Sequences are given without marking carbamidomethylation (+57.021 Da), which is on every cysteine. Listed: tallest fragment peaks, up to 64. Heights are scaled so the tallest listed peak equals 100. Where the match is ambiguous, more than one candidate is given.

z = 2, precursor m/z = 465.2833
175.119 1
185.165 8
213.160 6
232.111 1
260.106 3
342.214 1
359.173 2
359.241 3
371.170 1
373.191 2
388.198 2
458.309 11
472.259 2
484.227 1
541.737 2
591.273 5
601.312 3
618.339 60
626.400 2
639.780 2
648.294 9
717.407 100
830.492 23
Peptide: VLVCVLAR
Probability: 99%
Mods: only the fixed ones
Chemical formula: C41H76N12O10S
Share of listed intensity explained: 91%
Cleavages seen: 6 of 7
Observed mass: 928.552 Da
Cleavage: one end was not made by the enzyme
Peaks accounted for: 175.12 y1, 185.17 a2, 213.16 b2, 232.11 VC-CO internal, 260.11 VC internal, 342.21 y3-NH3, 359.17 VCV internal, 359.24 y3, 373.19 LVC internal, 458.31 y4, 472.26 b4, 601.31 y5-NH3, 618.34 y5, 717.41 y6, 830.49 y7

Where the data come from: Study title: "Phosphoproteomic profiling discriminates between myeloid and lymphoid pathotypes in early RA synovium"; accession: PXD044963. The analysed material came from Homo sapiens. Recorded for this sample: material: synovial tissue biopsy; clinical group: rheumatoid arthritis, lymphoid pathotype; treatment: none (treatment-naive); extract: total proteome. Protein cleavage by trypsin. Instrument for these spectra: Q Exactive.